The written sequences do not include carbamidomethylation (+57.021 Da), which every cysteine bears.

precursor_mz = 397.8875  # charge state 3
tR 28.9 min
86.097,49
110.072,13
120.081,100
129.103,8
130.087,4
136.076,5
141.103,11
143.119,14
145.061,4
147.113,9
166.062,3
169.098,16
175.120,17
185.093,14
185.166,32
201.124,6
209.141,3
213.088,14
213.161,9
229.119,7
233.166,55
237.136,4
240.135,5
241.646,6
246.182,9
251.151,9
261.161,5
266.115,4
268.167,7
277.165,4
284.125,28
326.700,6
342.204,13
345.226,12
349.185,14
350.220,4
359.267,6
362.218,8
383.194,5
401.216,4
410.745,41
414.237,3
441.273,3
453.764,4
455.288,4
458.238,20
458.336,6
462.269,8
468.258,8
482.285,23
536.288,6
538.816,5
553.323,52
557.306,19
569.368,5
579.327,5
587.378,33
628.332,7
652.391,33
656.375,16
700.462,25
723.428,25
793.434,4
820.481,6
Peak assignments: y1+ +R (175.120); y3+ +PE (401.216); y4+ +G (458.238); y5+ +V (557.306); y6+ +V (656.375); y7+ +H (793.434); y8++ +I (453.764); y10++ +GI (538.816); b5+ (536.288); a2+ (145.061); imm(L/I) (86.097); imm(H) (110.072)
Top candidate: N(deam)GIIHVVGPER
Confidence in the match: 0.98
Next best: none in contention
Elemental formula: C52H86N16O16
Calculated mass: 1190.6408 Da
Error: -0.1 ppm
Bond coverage: 8 of 10
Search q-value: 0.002
Residues whose order the peaks leave open: G2-I3, P9-E10

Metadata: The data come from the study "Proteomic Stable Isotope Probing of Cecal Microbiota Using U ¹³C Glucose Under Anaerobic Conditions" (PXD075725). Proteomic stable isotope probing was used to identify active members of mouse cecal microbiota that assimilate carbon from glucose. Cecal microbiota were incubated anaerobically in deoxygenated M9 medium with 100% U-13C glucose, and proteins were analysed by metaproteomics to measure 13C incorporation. Experimental condition: organism: mouse cecal microbiota; treatment: 100% U-13C glucose labelling; medium: deoxygenated M9 medium with 0.3 g/L sodium thioglycolate; setting: anaerobic incubation. Protein digestion was performed with trypsin. The fragmentation method was HCD, and the measurements were made on Orbitrap Fusion Lumos.